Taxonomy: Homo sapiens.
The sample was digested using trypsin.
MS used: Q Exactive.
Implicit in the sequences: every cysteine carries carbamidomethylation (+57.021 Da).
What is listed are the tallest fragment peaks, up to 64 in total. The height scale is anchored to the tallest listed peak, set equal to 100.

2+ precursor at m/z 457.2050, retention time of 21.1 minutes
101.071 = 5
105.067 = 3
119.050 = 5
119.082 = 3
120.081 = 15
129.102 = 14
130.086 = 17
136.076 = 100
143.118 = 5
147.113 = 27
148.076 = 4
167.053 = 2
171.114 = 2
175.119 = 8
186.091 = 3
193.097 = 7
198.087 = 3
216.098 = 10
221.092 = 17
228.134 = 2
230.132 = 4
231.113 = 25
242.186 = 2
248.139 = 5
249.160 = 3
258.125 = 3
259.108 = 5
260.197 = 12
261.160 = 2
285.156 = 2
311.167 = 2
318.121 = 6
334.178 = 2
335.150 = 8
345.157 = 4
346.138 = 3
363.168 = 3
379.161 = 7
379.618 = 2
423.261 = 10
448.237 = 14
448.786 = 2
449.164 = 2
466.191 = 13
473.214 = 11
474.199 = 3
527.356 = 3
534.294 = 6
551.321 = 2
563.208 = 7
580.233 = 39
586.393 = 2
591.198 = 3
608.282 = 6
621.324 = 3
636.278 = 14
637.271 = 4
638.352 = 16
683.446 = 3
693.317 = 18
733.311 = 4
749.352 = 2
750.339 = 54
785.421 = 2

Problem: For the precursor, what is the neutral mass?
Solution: In daltons, 912.395, from (m/z − 1.00728) × 2.

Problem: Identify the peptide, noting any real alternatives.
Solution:
#1 YGLNMCR, very strong, 99%

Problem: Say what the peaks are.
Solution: imm. Y = 136.076; int GL-CO = 143.118; int GL = 171.114; y1 = 175.119; a2 = 193.097; b2 = 221.092; int LN = 228.134; int GLN = 285.156; y2-NH3 = 318.121; b3 = 334.178; y2 = 335.150; y3-NH3 = 449.164; y3 = 466.191; y4-NH3 = 563.208; y4 = 580.233; y5 = 693.317; y6-NH3 = 733.311; y6 = 750.339

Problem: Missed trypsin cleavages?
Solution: There are none.

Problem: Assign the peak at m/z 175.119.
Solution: mz=175.119; ion=y1; description=the last residue (R), charge 1+

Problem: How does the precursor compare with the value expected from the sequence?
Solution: We calculate m/z 457.2046, so the error is +0.9 ppm.

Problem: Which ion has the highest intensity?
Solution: m/z 136.076, ion imm. Y, the immonium ion of tyrosine.